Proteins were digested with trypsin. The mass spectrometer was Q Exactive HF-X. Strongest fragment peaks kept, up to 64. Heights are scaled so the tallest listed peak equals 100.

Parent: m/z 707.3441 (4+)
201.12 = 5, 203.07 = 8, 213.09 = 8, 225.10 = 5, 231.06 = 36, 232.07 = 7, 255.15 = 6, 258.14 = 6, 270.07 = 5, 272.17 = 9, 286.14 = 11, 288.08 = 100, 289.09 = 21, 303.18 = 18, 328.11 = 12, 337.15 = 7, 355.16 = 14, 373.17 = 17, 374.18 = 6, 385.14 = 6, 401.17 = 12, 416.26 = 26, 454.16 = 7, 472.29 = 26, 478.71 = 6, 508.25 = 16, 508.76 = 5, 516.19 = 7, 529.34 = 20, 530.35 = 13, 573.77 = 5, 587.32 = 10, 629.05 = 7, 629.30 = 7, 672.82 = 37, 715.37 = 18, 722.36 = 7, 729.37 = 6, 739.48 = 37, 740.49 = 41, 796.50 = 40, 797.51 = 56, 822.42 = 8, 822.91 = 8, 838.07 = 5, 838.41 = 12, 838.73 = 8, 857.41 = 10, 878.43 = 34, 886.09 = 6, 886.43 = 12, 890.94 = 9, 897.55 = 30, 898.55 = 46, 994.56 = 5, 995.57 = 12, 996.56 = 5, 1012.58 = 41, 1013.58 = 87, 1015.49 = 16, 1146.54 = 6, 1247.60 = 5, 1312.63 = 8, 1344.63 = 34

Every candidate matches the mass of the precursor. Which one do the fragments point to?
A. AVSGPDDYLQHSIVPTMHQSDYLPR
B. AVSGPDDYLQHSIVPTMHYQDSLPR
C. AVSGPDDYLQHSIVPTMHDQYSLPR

B, peptide AVSGPDDYLQHSIVPTMHYQDSLPR. Count of matched b and y ions: 15 for A, 18 for B and 16 for C.

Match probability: 99%
Fragment annotation:
| m/z | ion |
|---|---|
| 255.15 | y2-NH3 |
| 258.14 | b3 |
| 272.17 | y2 |
| 472.29 | y4 |
| 508.25 | y8²⁺ |
| 573.77 | y9²⁺ |
| 587.32 | y5 |
| 672.82 | y11²⁺ |
| 715.37 | y6 |
| 722.36 | y12²⁺ |
| 822.42 | y14²⁺ |
| 838.07 | y21³⁺ |
| 838.41 | y21³⁺ iso1 |
| 878.43 | y7 |
| 886.09 | y23³⁺ |
| 886.43 | y23³⁺ iso1 |
| 890.94 | y15²⁺ |
| 1015.49 | y8 |
| 1146.54 | y9 |
| 1247.60 | y10 |
| 1344.63 | y11 |